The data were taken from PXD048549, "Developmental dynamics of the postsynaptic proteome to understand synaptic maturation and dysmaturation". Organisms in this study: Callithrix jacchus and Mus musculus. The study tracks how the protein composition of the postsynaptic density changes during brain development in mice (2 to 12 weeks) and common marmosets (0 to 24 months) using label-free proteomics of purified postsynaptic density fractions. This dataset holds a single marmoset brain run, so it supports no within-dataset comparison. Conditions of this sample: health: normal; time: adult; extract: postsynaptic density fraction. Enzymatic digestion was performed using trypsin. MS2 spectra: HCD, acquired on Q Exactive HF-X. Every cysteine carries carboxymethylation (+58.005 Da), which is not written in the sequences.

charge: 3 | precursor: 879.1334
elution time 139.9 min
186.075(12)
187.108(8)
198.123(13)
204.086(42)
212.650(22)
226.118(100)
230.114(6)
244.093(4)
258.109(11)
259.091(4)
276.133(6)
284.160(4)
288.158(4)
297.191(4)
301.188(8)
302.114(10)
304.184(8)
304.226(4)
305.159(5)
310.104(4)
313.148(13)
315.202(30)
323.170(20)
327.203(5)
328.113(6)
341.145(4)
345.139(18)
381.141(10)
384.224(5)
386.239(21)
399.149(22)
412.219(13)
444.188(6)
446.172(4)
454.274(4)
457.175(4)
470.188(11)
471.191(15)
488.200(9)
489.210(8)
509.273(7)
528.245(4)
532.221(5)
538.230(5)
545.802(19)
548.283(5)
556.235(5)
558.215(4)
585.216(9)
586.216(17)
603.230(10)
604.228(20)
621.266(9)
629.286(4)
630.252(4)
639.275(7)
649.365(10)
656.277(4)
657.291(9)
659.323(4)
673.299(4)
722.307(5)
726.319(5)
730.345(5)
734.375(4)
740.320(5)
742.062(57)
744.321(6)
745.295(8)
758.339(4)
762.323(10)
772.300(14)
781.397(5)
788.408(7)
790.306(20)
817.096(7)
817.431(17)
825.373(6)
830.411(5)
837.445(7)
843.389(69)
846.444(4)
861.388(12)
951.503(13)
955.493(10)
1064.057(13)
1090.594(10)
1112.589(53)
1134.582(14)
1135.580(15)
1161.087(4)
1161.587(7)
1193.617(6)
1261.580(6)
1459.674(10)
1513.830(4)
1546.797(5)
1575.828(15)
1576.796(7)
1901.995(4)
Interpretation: VSPQPPQPTKPSTAEPRPPAGEAPAK
ID confidence: 90%
Competing matches: nothing close
Molecular formula: C116H187N33O37; Monoisotopic mass: 2634.3766 Da; Bonds covered: 10 of 25; Taxon: Callithrix jacchus; Precursor neutral mass: 2634.378 Da; Residues the ladder does not order: V1-S2, P6-Q7, P8-K10, P11-E15, P16-R17, P18-E22, P24-K26
Annotated peaks: b2 = 187.108 | internal PAG = 226.118 | internal AGE = 258.109 | b3 = 284.160 | y3-H2O = 297.191 | internal SPQ = 313.148 | y3 = 315.202 | internal PQP = 323.170 | internal PTK = 327.203 | a4 = 384.224 | y4 = 386.239 | b4 = 412.219 | b5 = 509.273 | y11++ = 545.802 | internal PQPPQ = 548.283 | internal PPQPTK = 649.365 | b7 = 734.375 | y16++ = 788.408 | y24+++ = 817.096 | y24+++ M+1 = 817.431 | y9 = 837.445 | y19++ = 951.503 | y21++ = 1064.057 | y11 = 1090.594 | y22++ = 1112.589 | b23++ = 1161.087 | b23++ M+1 = 1161.587 | y16 = 1575.828 | y19 = 1901.995